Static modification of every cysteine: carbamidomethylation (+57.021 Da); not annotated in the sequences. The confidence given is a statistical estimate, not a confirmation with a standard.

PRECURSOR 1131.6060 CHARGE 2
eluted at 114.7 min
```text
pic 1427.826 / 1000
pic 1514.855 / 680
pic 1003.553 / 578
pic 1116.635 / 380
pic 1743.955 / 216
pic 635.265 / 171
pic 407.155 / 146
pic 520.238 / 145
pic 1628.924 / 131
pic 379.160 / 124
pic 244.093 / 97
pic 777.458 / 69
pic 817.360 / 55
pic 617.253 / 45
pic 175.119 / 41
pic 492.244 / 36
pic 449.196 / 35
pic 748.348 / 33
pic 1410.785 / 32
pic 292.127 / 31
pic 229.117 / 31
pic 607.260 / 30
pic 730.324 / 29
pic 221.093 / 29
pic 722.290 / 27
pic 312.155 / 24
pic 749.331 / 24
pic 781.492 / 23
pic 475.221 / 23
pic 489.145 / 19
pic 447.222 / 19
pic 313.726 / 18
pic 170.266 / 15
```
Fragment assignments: 175.119 is y1 +R | 777.458 is y7 | 1003.553 is y9 +PE | 1116.635 is y10 +L | 1427.826 is y13 +PTI | 1514.855 is y14 +S | 244.093 is b3 +DAG | 407.155 is b4 +Y | 520.238 is b5 +L | 635.265 is b6 +D | 748.348 is b7 +I | 1410.785 is y13-NH3 | 617.253 is b6-H2O | 379.160 is a4 | 492.244 is a5 | 221.093 is int(GY) | 229.117 is int(LD) | 292.127 is int(AGY)
Matches:
  DAGYLDISPTILPEGAFTLIR [high, 99%]
Modifications: none; Elemental formula: C104H164N24O32; Matched intensity: 84%; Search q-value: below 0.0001; Protein: Ubiquinone biosynthesis protein (SMACR_08293, A0A8S8ZNR8); Residues: 118-138; Taxon: Sordaria macrospora; Observed mass: 2261.197 Da; Order not shown by the fragments: D1-G3, P9-I11, P13-E14, G15-I20

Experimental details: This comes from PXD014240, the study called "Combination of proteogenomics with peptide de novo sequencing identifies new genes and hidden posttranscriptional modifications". The sample derives from Sordaria macrospora. The sample: strain: R19027 (wild type); genotype: wild type; genome: PRJNA391581; material: mycelium; time: 7 days; medium: BMM liquid medium; method: trypsin digestion, pH 8. The sample was digested using trypsin.